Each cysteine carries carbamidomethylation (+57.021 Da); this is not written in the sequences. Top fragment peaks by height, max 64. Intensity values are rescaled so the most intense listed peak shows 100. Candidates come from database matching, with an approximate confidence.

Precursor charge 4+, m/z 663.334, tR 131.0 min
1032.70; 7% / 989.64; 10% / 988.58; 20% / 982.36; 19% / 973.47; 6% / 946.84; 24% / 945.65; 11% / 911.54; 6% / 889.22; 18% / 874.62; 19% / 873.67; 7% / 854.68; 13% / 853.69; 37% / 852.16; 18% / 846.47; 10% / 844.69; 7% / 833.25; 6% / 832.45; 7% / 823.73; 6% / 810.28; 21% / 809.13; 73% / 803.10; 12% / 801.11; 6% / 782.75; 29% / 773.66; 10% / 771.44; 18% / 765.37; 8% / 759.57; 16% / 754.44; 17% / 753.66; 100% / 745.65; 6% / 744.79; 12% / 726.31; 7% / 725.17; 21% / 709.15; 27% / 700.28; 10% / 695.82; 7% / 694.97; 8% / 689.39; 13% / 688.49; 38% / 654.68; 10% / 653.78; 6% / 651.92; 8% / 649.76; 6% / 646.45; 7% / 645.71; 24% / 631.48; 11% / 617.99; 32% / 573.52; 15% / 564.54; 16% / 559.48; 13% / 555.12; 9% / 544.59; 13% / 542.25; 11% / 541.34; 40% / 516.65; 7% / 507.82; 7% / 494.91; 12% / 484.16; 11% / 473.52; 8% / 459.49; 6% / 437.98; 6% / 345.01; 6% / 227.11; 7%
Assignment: PELGKYWASLGDVFVNDAFGTAHR
Estimated probability: 99%
Bond coverage: 12 of 23
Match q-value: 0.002
Specificity: one end was not made by the enzyme
Residues whose order the peaks leave open: G4-A8, D12-V13, N16-D17, A18-F19, G20-R24
Matched peaks: 753.66: y14++; 809.13: y22+++; 541.34: y5; 688.49: y6 or b6; 853.69: y16++; 617.99: y11++; 782.75: b14++; 709.15: b13++; 946.84: b17++; 725.17: y13++; 988.58: y9; 874.62: y8 or b7; 982.36: y18++ or b18++; 852.16: y23+++; 771.44: y21+++; 889.22: y17++ or b16++; 759.57: y7; 573.52: b10++; 544.59: y10++; 494.91: y9++; 542.25: y5 13C; 945.65: b8; 989.64: y9 13C; 773.66: b14-H2O++; 473.52: b8++; 1032.70: b9; 844.69: y16-H2O++; 227.11: b2; 801.11: y15-H2O++

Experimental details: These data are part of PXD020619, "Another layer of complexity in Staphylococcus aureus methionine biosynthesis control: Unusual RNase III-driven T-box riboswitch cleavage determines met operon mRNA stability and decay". Source organism: Staphylococcus aureus subsp. aureus str. Newman. Conditions of this sample: strain: Newman; material: cells; medium: chemically defined medium without methionine; treatment: methionine addition after methionine deprivation; dose: 10 mM methionine; time: 240 min after methionine addition; method: Orbitrap Elite, label-free. For digestion, trypsin was used. Precursors were fragmented using CID. Low-resolution MS/MS; allow 0.5 m/z on fragment masses.